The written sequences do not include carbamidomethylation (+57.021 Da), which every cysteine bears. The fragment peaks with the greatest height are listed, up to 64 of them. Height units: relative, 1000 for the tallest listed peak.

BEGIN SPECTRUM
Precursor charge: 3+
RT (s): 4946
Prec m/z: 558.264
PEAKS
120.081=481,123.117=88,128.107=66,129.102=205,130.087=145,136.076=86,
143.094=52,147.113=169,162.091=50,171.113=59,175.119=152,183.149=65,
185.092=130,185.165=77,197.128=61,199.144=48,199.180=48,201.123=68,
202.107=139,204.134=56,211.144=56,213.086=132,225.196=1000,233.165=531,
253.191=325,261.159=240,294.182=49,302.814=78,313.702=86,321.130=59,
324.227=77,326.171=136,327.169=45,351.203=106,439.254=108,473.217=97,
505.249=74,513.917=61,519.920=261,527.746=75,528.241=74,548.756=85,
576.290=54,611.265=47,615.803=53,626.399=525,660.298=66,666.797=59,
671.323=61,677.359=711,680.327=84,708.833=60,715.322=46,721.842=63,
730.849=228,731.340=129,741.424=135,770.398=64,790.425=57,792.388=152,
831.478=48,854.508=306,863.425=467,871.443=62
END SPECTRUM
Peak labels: 120.08 -> immonium F; 129.10 -> y1-H2O; 130.09 -> y1-NH3; 147.11 -> y1; 185.09 -> a2; 213.09 -> b2; 294.18 -> y2; 519.92 -> y15+++; 615.80 -> y12++; 671.32 -> y13-H2O++; 680.33 -> y13++; 721.84 -> y14-H2O++; 730.85 -> y14++
Rank 1: DPTEVTAIGAVEASFK + a calcium ion in place of two protons (+37.947 Da) (site open) (uncertain)
Measured neutral mass: 1671.770 Da

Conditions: Source species: Mus musculus. Digest: trypsin. The data were collected using HCD fragmentation.